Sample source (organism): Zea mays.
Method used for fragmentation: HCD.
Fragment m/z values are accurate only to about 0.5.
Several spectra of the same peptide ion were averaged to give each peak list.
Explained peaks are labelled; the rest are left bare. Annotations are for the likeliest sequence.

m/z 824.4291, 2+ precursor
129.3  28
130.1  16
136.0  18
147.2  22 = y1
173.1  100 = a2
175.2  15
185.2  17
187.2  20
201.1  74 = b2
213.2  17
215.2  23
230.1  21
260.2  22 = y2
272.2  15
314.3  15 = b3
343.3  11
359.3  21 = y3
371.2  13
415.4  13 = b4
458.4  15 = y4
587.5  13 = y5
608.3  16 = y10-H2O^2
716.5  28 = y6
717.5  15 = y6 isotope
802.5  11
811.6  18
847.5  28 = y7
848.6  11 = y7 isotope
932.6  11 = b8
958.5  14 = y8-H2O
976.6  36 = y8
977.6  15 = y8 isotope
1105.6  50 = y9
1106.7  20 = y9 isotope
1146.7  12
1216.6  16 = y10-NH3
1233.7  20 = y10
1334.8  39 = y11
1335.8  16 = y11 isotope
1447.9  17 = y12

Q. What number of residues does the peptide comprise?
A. Peptide length = 14 residues.

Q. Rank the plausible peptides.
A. TVLTQEEMEEVVLK 99%

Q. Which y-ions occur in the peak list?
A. y1, y2, y3, y4, y5, y6, y7, y8, y9, y10, y11 and y12.

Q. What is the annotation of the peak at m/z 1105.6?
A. m/z 1105.6 represents y9, namely the last 9 residues (EEMEEVVLK), charge 1+.

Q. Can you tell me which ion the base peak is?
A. Ion: a2. m/z: 173.1. Corresponds to the first 2 residues (TV), charge 1+, minus CO.